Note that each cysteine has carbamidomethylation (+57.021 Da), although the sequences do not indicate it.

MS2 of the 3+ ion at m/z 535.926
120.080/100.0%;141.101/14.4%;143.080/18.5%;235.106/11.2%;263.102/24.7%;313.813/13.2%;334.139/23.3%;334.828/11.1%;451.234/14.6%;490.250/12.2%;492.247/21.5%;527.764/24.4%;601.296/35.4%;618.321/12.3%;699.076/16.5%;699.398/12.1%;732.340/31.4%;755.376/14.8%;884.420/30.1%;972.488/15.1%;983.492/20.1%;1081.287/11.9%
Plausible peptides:
#1 AAFDFAVEHQSLDR	0.99
Mods: none | Chemical formula: C71H104N20O23 | Calculated mass: 1604.7583 Da | Explained intensity: 75% | Cleavages seen: 7 of 13
Fragment matches: 618.321 is y5 | 755.376 is y6 | 884.420 is y7 | 983.492 is y8 | 492.247 is y8^2 | 527.764 is y9^2 | 601.296 is y10^2 | 732.340 is y12^2 | 143.080 is b2 | 235.106 is int. FD-28 | 263.102 is int. FD | 334.139 is int. AFD | 120.080 is imm. F

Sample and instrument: Enzyme: trypsin. Data were collected with HCD fragmentation on Orbitrap Exploris 480.